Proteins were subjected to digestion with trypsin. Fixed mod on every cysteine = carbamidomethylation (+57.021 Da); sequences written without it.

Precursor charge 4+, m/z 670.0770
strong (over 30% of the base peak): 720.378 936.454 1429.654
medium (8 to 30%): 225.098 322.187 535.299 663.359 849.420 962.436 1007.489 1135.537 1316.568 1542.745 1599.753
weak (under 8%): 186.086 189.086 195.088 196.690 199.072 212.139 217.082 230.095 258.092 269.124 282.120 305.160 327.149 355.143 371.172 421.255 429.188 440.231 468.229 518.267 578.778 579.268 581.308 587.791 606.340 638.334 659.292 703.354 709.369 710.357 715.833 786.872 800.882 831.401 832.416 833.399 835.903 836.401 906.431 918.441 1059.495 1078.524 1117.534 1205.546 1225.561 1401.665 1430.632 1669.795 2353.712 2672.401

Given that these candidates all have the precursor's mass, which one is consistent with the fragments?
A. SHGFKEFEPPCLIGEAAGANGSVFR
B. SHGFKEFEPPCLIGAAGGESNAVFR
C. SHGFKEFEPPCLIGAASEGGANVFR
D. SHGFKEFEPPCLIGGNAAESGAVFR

Select C (SHGFKEFEPPCLIGAASEGGANVFR). Matched b and y ion counts: 15 for A, 19 for B, 23 for C and 15 for D.

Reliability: very strong, 99%
Peak labels: 720.378 = y7, 1429.654 = b12, 936.454 = y9, 1316.568 = b11, 849.420 = y8, 663.359 = y6, 1599.753 = b14, 962.436 = b8, 225.098 = b2, 1542.745 = b13, 535.299 = y4, 322.187 = y2, 1135.537 = y12, 1007.489 = y10, 606.340 = y5, 217.082 = int. SE, 1059.495 = b9, 189.086 = int. SE-CO, 421.255 = y3, 1401.665 = a12, 581.308 = int. PPCLI, 468.229 = int. PPCL, 1117.534 = y12-H2O, 355.143 = int. PPC, 833.399 = b7, 282.120 = b3, 199.072 = int. SE-H2O, 918.441 = y9-H2O, 703.354 = y7-NH3, 305.160 = y2-NH3, 258.092 = int. PC, 429.188 = b4, 831.401 = y8-H2O, 638.334 = int. PPCLIG, 578.778 = b10(2+), 518.267 = y4-NH3, 371.172 = int. PCL, 230.095 = int. PC-CO, 186.086 = int. AN, 906.431 = b17-NH3(2+), 1078.524 = y11, 835.903 = b15(2+), 195.088 = int. HG